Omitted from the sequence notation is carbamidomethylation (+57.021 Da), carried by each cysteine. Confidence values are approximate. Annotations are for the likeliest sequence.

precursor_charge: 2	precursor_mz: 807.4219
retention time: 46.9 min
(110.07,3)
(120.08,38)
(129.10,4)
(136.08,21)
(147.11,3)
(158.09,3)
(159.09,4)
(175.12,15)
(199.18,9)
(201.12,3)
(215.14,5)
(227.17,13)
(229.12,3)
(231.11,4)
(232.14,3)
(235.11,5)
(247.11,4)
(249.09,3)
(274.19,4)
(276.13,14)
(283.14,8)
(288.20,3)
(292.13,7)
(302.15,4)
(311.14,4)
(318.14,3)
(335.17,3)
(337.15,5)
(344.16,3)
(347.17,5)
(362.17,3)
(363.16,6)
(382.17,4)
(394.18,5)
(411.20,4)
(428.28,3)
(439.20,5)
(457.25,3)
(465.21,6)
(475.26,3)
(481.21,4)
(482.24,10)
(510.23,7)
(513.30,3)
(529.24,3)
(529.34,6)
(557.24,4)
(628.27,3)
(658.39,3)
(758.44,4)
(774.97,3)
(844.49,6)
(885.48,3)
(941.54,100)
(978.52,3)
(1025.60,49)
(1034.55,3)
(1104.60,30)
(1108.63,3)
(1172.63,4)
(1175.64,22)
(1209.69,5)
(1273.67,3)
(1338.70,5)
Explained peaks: y1 +R = 175.12; y2 +G = 232.14; y8 = 844.49; y9 +P = 941.54; y10 +Y = 1104.60; y11 +A = 1175.64; y12 +Y = 1338.70; b3 +GAF = 276.13; b4 +Y = 439.20; b5 +A = 510.23; y1-NH3 = 158.09; a4 = 411.20; a5 = 482.24; internal-LI-CO = 199.18; internal-SI = 201.12; internal-LI = 227.17; internal-YA = 235.11; internal-FY-CO = 283.14; internal-FY = 311.14; internal-AFY = 382.17; imm F = 120.08; imm Y = 136.08
Rank 1: GAFYAYPSIEGLIGR
Reliability: confident
Mods: none | Theoretical neutral mass: 1612.8249 Da | Explained intensity: 61% | Order not fixed by the main ion series: G1-F3, S8-I13

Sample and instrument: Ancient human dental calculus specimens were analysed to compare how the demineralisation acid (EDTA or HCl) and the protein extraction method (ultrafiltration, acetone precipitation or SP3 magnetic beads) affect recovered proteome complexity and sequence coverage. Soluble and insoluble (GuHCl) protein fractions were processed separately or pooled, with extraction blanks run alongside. Sample conditions: organism: Homo sapiens; material: ancient dental calculus; protein fraction: insoluble (GuHCl). Digestion of the proteins employed trypsin.